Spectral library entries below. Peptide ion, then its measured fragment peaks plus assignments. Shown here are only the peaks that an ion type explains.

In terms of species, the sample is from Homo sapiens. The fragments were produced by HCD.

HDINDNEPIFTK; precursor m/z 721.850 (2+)
110.071; 100 Imm-H
120.081; 29 Imm-F
129.102; 32 y_1-H2O
130.086; 12 y_1-NH3
147.112; 25 y_1
183.149; 10 int PI-CO
201.123; 6 int DI-CO
211.143; 10 int PI
221.128; 4 int FT-CO
225.097; 2 a_2
227.102; 2 int EP
229.117; 2 int DI
230.150; 8 y_2-H2O
235.082; 5 b_2-H2O
248.160; 35 y_2
249.122; 4 int FT
253.092; 77 b_2
348.165; 18 b_3-H2O
358.210; 4 int PIF
366.175; 11 b_3
377.217; 3 y_3-H2O
395.228; 30 y_3
419.670; 7 b_7(2+)
459.258; 5 int PIFT
468.196; 4 b_8(2+)
473.162; 4 int NDNE
480.218; 5 b_4
587.355; 3 y_5-H2O
595.245; 11 b_5
605.364; 34 y_5
692.261; 3 b_6-NH3
709.286; 7 b_6
712.847; 6 precursor-H2O(2+)
713.343; 7 precursor-H2O(2+) M+1
810.336; 5 a_7
820.321; 5 b_7-H2O
821.308; 7 b_7-NH3
838.331; 42 b_7
848.448; 7 y_7
935.379; 3 b_8
963.481; 5 y_8
1020.472; 5 a_9
1030.457; 3 b_9-H2O
1031.434; 3 b_9-NH3
1048.467; 19 b_9
1060.497; 2 y_9-NH3
1077.521; 11 y_9
1190.605; 15 y_10
1195.536; 6 b_10
1305.629; 14 y_11
ID confidence: 0.99